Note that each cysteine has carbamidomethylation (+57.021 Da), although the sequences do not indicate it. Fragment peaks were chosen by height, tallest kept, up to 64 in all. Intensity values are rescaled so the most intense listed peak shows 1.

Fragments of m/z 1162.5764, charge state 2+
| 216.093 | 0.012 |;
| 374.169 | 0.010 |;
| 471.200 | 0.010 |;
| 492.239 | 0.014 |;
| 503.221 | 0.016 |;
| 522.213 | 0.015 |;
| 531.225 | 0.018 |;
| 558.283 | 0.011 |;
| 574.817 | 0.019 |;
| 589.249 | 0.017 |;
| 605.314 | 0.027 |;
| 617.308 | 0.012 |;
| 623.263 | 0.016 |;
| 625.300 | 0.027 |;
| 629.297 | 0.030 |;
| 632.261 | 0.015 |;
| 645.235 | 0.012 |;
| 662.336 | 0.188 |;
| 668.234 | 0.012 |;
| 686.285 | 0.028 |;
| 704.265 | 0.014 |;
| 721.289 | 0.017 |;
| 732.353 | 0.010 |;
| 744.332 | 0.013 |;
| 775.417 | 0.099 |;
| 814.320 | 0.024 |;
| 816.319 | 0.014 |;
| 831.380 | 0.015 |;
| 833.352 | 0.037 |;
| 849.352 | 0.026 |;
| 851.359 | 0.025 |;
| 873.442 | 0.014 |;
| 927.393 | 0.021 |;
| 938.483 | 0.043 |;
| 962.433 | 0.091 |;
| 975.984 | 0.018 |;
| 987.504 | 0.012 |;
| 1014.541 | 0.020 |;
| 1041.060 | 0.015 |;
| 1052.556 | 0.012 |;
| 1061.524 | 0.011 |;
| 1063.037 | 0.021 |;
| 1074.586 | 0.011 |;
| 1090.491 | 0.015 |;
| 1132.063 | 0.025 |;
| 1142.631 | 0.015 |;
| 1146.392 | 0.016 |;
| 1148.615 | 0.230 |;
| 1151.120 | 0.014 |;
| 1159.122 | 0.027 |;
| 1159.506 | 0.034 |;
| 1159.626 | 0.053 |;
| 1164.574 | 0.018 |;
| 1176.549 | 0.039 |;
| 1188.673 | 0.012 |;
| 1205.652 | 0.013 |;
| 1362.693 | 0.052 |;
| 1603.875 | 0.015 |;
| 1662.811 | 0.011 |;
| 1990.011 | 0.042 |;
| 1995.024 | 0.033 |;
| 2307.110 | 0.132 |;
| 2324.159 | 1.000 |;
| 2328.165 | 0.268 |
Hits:
* TTMWNSQIDVPLYIGSEEIK, probability 0.90
Modified residues: none; Molecular formula: C104H162N24O34S; Monoisotopic mass: 2323.1406 Da; Explained intensity: 29%; Protein: L-glutamate gamma-semialdehyde dehydrogenase (SAMN05444388_101152, A0A1M5FX64); Position in protein: 34-53; Neutral mass: 2323.138 Da; Termini: one end was not made by the enzyme; Residues the ladder does not order: M3-S6, D9-V10, P11-L12, S16-K20
Annotation: y_10 = 1148.615; y_6 = 662.336; y_7 = 775.417; b_8 = 962.433; y_12 = 1362.693; y_8 = 938.483; b_10 = 1176.549; b_10-NH3 = 1159.506; y_5 = 605.314; b_7 = 849.352; y_10++ = 574.817; b_6 = 721.289; y_14 = 1603.875; b_6-NH3 = 704.265; y_17-NH3++ = 987.504; b_14 = 1662.811; y_18++ = 1061.524

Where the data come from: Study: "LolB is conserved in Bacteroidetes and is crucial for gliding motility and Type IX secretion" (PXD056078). Derived from Flavobacterium johnsoniae. Cleavage enzyme: trypsin. Instrument | timsTOF Pro.